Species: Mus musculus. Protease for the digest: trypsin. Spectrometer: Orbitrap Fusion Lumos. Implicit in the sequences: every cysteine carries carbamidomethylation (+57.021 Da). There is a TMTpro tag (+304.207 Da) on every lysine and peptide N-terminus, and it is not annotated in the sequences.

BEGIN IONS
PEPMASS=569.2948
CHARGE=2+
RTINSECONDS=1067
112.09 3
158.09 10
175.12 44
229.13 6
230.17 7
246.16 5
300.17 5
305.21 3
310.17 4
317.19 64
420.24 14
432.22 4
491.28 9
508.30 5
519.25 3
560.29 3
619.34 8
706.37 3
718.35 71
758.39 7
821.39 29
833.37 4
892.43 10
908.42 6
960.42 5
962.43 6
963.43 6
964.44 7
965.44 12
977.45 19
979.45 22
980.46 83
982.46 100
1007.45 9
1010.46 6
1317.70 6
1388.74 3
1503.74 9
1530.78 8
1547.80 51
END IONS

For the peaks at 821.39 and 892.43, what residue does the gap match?
For a gap of 71.04, the match is alanine (A), with residue mass 71.04.

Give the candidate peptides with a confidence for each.
DAQSN(+0.98)AAR
P(correct): 99%

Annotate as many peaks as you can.
- 718.35: y7+
- 317.19: y3+
- 175.12: y1+
- 821.39: b5+
- 420.24: b1+
- 158.09: y1-NH3+
- 892.43: b6+
- 491.28: b2+
- 619.34: b3+
- 229.13: y2-NH3+
- 300.17: y3-NH3+
- 246.16: y2+
- 432.22: y4+
- 560.29: parent-H2O++
- 519.25: y5+
- 112.09: immonium R-NH3
- 706.37: b4+
- 305.21: tag ion

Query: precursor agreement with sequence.
Referenced to the computed m/z of 569.2946, the error is +0.3 ppm.

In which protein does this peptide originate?
ATP-dependent RNA helicase A (Dhx9, O70133), residues 56 to 63.

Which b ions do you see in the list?
b1, b2, b3, b4, b5 and b6.